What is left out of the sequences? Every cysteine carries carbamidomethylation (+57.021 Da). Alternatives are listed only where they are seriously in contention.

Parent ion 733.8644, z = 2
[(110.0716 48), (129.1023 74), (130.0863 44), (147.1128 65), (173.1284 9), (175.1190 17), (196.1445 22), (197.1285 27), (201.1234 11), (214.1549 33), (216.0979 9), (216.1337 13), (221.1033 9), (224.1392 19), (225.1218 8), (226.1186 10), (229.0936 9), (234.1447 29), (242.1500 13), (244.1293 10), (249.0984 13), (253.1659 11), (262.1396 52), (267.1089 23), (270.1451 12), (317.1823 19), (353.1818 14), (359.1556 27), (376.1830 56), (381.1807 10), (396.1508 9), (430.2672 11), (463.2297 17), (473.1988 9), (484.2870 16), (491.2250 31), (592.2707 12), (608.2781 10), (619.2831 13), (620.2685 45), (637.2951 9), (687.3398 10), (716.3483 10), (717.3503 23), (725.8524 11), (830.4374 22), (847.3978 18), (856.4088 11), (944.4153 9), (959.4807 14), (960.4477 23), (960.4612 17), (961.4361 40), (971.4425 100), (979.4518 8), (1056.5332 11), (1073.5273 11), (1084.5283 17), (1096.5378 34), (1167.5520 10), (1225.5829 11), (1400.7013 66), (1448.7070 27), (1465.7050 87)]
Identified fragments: imm(H) at 110.07; y1-18 at 129.10; y1-17 at 130.09; y1 at 147.11; a2 at 214.15; b2-18 at 224.14; b2-17 at 225.12; int(NN) at 229.09; b2 at 242.15; y2-18 at 244.13; int(EH-18) at 249.10; y2 at 262.14; int(EH) at 267.11; b3-18 at 353.18; y3-17 at 359.16; y3 at 376.18; int(EHE) at 396.15; b4-17 at 491.23; b5-18 at 619.28; b5-17 at 620.27; b5 at 637.30; y6 at 717.35; y7 at 830.44; b7-17 at 847.40; y8 at 959.48; b8-18 at 960.45; b8-17 at 961.44; y9 at 1096.54; y10 at 1225.58
Peptide call: QLEHEINNINDK (very strong, 99%)
Explained intensity: 54%; Organism: Spodoptera frugiperda; Measured neutral mass: 1465.714 Da; Residues whose order the peaks leave open: Q1-L2, N7-I9

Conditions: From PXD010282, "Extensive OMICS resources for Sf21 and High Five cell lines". Species in the dataset: Spodoptera frugiperda and Trichoplusia ni. The protease used was trypsin. Multiply charged fragments may be listed at their singly charged m/z, since the data were charge-deconvoluted.